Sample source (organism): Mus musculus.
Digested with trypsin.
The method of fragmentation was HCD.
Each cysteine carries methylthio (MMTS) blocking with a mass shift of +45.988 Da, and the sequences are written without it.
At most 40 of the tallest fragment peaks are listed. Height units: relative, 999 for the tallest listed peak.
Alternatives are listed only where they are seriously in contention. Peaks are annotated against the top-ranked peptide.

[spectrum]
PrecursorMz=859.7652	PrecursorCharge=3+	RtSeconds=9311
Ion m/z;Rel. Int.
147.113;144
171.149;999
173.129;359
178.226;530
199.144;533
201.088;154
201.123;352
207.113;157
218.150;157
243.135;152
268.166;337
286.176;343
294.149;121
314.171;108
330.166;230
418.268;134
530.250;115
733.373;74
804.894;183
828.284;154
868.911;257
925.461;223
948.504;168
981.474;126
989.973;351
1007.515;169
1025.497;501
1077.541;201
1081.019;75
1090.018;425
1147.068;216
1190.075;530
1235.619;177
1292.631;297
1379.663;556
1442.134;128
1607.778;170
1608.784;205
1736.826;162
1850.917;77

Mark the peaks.
147.11 = y1 +K; 218.15 = y2 +A; 418.27 = y4 +SL; 733.37 = y7 +DEA; 948.50 = y9 +SK; 1077.54 = y10 +E; 1292.63 = y12 +SQ; 1379.66 = y13 +S; 1607.78 = y15 +DI; 1736.83 = y16 +Q[+0.9840]; 868.91 = y16(2+); 925.46 = y17(2+) +L; 989.97 = y18(2+) +E; 1025.50 = y19(2+) +A; 1090.02 = y20(2+) +E; 1190.08 = y22(2+) +SL; 199.14 = b2 +VV; 286.18 = b3 +S; 201.12 = y2-NH3; 981.47 = y18-NH3(2+); 1081.02 = y20-H2O(2+); 268.17 = b3-H2O; 171.15 = a2; 201.09 = internal EA; 243.14 = internal LE; 314.17 = internal LEA; 330.17 = internal SLE; 1608.78 = y15+i

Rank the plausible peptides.
VVSLEAELQ[+0.9840]DISSQESKDEASLAK
Certainty: probable, 95%

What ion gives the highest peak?
The ion a2 accounts for m/z 171.149: the first 2 residues (VV), charge 1+, minus CO.

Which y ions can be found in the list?
y1, y2, y4, y7, y9, y10, y12, y13, y15, y16, y17, y18, y19, y20 and y22.

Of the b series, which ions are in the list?
b2 and b3.